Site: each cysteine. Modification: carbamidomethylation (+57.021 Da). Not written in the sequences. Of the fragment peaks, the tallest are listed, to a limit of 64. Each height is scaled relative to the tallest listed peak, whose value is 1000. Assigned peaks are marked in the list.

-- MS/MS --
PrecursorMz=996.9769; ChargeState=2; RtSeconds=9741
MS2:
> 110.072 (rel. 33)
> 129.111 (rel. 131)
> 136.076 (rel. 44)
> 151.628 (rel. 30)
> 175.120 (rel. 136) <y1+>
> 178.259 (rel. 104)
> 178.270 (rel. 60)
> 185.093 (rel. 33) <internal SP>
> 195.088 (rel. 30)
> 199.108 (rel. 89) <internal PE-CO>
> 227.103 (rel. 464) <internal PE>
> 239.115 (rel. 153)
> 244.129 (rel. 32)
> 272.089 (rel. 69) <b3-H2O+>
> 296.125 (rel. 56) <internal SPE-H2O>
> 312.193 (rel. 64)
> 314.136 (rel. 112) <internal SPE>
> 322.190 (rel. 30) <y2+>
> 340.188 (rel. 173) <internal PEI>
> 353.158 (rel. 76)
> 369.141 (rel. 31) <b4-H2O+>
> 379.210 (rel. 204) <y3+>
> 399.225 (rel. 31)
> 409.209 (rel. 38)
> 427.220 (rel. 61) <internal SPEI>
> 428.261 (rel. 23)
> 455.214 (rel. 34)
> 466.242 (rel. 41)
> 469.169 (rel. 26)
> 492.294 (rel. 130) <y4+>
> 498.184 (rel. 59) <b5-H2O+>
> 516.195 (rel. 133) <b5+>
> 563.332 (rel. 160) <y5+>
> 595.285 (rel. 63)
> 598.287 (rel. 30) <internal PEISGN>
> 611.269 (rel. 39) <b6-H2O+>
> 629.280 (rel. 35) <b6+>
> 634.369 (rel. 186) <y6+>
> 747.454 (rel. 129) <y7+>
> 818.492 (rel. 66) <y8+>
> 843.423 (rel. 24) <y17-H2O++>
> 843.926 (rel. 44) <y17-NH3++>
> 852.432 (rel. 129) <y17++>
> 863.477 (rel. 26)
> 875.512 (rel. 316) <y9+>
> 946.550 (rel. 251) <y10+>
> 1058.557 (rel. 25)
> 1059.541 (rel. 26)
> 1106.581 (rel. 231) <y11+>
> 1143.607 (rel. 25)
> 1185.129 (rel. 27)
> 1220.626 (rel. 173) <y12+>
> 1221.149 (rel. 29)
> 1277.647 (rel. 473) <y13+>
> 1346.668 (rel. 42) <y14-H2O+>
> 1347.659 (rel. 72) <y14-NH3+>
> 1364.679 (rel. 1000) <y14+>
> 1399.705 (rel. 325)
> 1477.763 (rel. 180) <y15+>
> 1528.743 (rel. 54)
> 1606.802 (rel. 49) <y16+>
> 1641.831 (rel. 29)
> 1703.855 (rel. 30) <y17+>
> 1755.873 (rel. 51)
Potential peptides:
#1 DSSPEISGNCAGALAALGFR: 99%
Formula: C83H133N25O30S
Calculated mass: 1991.9371 Da
Error: +1.1 ppm
Bond coverage: 17 of 19
Source protein: Phosphomannomutase protein (noeK, Q2K579)
Protein positions: 51-70
Taxon: Rhizobium etli
Measured neutral mass: 1991.939 Da
Residues the ladder does not order: D1-S3
Probable second peptide in the scan: THNLEPYFESFINNLR/2 at m/z 997.49, with 239.115 (b2+); 353.158 (b3+); 466.242 (b4+); 595.285 (b5+); 863.477 (y7+); 1399.705 (y11+); 1528.743 (y12+); 1641.831 (y13+); 1755.873 (y14+)

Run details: Species: Rhizobium etli CFN 42. Sample details: strain: CFN42; material: free-living cells; setting: free-living culture; time: 6 h growth; medium: minimal medium with ammonium chloride and succinate. Peptides were produced with trypsin as the protease. How were the spectra acquired? On LTQ, using HCD.